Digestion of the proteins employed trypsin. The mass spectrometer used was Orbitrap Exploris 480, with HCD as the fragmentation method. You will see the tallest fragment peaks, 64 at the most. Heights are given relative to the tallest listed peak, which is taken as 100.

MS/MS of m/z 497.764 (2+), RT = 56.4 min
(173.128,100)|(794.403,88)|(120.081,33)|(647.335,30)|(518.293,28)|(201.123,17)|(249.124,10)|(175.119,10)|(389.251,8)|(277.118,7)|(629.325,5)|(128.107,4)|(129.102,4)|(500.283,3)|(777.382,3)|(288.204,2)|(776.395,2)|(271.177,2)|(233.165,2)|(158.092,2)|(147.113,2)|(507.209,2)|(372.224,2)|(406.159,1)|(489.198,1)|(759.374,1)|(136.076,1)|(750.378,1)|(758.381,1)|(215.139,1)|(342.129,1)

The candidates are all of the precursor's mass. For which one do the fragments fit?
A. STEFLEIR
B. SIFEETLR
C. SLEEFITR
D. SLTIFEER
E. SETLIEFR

Answer: B (SIFEETLR). Matched b and y ion counts: 2 for A, 7 for B, 4 for C, 3 for D and 1 for E.

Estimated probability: 99%
Fragment assignments: immonium F (120.081); y1-NH3 (158.092); a2 (173.128); y1 (175.119); b2 (201.123); internal-TL (215.139); internal-FE-CO (249.124); y2-NH3 (271.177); internal-FE (277.118); y2 (288.204); y3-NH3 (372.224); y3 (389.251); internal-FEE (406.159); y4-H2O (500.283); internal-FEET (507.209); y4 (518.293); y5-H2O (629.325); y5 (647.335); y6-H2O (776.395); y6-NH3 (777.382); y6 (794.403)